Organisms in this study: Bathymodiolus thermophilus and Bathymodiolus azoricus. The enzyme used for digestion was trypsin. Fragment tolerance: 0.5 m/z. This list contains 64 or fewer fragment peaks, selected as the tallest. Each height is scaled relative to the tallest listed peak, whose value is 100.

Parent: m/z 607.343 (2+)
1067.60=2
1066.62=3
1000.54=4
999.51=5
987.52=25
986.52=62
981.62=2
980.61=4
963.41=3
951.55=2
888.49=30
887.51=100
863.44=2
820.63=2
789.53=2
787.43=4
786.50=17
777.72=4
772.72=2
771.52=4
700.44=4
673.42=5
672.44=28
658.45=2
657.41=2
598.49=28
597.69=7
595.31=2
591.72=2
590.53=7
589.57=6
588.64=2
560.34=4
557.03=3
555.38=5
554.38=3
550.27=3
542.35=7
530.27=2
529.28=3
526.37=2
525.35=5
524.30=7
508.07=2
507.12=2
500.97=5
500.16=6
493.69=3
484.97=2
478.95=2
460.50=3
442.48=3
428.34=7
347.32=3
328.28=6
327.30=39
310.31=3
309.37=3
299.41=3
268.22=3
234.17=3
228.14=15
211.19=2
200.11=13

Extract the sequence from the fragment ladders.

Neutral mass 1212.671 Da (precursor m/z 607.343, 2+).

The y ions, taken from the C-terminus, build up from water plus a proton (19.018):
y2 234.17: +215.15 = a gap (could be K/Q + S, or N + T, in either order)
y3 347.32: +113.15 = L/I
y4 460.50: +113.18 = L/I
y6 672.44: +211.94 = a gap (could be D + P, or L/I + V, in either order)
y7 786.50: +114.06 = N
y8 887.51: +101.01 = T
y9 986.52: +99.01 = V
The gap from the last y ion to the whole peptide (MH+) is 227.16, which corresponds to a gap (could be A + R, or K/Q + V, or L/I + N, in either order)

We read the b series from the N-terminus, starting from a proton (1.007):
b2 228.14: +227.13 = a gap (could be A + R, or K/Q + V, or L/I + N, in either order)
b3 327.30: +99.16 = V
b4 428.34: +101.04 = T
b5 542.35: +114.01 = N
b? 980.61: +438.26 = residues left unassigned
b? 1067.60: +86.99 = S
Subtract the last b ion from the whole peptide (MH+, less water): 128.07 = K/Q

Combined: [227.13]VTN[211.94]LLS(K/Q). These steps give only the mass of each gap. L = Leu or Ile.

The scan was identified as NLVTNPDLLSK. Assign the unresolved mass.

- NL: calculated 227.127, observed 227.13
- PD: calculated 212.080, observed 211.94
The whole peptide comes to 1212.671 Da, against 1212.671 measured.

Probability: 0.99
Fragment ions: 200.11: a2; 211.19: b2-NH3; 228.14: b2; 234.17: y2; 309.37: b3-H2O; 310.31: b3-NH3; 327.30: b3; 347.32: y3; 428.34: b4; 460.50: y4; 524.30: b5-H2O; 542.35: b5; 598.49: precursor-H2O^2; 672.44: y6; 673.42: y6+i; 786.50: y7; 787.43: y7+i; 887.51: y8; 888.49: y8+i; 980.61: b9; 981.62: b9+i; 986.52: y9; 987.52: y9+i; 1067.60: b10